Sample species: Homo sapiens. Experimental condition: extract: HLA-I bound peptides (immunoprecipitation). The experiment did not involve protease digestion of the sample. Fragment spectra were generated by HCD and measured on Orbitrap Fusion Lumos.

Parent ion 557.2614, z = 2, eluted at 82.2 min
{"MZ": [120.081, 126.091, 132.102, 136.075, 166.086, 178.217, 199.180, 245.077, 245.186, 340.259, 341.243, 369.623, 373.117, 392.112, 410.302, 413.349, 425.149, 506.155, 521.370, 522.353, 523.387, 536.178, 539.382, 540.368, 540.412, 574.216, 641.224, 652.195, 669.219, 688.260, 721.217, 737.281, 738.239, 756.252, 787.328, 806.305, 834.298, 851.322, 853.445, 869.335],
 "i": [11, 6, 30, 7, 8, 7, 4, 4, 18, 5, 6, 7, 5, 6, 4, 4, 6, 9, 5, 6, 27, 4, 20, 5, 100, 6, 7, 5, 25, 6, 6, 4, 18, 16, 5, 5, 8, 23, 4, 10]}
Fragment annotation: y1 = 132.102; b5 = 669.219; b7-H2O = 851.322; b6-H2O = 738.239; y2 = 245.186; b6 = 756.252; b7 = 869.335; b4 = 506.155; a5 = 641.224; immonium Y = 136.075; b3 = 392.112; int M[Oxidation]NY = 425.149; b5-NH3 = 652.195; y3-H2O = 340.259; b2 = 245.077
Sequences that fit:
1. DEM[Oxidation]NYSLIL (very strong)
PTMs: oxidation on M3; Calculated monoisotopic mass: 1112.5060 Da; Precursor mass error: +2.0 ppm; Explained intensity: 41%; Backbone bonds with an ion: 7 of 8; Protein: Glutamate--cysteine ligase catalytic subunit (GCLC, P48506); Protein positions: 595-603; Protein's organism: Homo sapiens; Observed mass: 1112.508 Da; Residues the ladder does not order: D1-E2